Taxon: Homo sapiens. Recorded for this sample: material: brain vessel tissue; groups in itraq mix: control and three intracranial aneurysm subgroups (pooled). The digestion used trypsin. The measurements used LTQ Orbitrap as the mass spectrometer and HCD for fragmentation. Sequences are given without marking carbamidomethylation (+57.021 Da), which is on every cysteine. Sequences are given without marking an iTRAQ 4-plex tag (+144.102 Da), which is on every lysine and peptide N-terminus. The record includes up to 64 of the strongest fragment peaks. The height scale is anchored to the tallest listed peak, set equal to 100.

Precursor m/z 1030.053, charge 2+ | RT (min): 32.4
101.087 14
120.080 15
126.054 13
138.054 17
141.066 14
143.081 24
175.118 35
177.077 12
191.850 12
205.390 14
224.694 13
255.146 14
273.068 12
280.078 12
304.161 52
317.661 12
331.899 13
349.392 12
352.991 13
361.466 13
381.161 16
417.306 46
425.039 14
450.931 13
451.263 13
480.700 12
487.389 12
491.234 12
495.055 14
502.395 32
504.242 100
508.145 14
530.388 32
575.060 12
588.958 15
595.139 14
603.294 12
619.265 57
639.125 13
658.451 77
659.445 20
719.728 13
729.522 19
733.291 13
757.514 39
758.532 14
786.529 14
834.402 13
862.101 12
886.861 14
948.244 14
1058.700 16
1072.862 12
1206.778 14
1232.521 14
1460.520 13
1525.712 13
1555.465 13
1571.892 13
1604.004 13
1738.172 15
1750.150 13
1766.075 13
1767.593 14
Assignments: 175.12 is y1, 304.16 is y2, 504.24 is y4, 619.27 is y5, 417.31 is b1, 530.39 is b2, 658.45 is b3, 757.51 is b4, 502.40 is a2, 729.52 is a4
Leading candidate: KIQVLQQQADDAEER
Confidence in the match: 99%
Alternatives: none close
Chemical formula: C81[13C]6H147N25[15N]2O30
Matched intensity: 40%
Backbone bonds with an ion: 8 of 14
Residues the ladder does not order: L5-D10, A12-E13